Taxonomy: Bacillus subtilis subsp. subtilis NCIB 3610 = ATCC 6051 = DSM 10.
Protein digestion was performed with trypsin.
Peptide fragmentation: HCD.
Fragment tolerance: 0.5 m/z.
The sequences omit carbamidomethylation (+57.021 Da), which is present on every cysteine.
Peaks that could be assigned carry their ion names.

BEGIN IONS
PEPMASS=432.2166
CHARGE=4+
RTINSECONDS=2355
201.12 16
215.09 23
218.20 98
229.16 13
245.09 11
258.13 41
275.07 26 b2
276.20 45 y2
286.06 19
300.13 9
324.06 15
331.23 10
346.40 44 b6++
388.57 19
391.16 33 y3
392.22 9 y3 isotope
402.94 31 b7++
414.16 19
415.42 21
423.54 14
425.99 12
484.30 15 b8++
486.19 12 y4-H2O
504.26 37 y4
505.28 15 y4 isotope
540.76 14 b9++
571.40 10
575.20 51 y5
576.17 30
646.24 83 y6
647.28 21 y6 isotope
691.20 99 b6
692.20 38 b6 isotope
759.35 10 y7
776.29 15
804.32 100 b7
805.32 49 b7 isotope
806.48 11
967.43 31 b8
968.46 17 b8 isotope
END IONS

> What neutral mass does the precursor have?
Result 1724.837 Da; calc: (m/z − 1.00728) × 4.

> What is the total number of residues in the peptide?
A total of 15 residues.

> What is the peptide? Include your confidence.
HHSDVDIYIAALDEK (prob. 0.99)

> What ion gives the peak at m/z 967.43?
The peak at m/z 967.43 comes from b8, that is, the first 8 residues (HHSDVDIY), charge 1+.

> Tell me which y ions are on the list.
y2, y3, y4, y5, y6 and y7.

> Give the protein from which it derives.
Uracil phosphoribosyltransferase (upp, P39149), residues 173 to 187.

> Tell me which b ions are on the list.
b2, b6, b7, b8 and b9.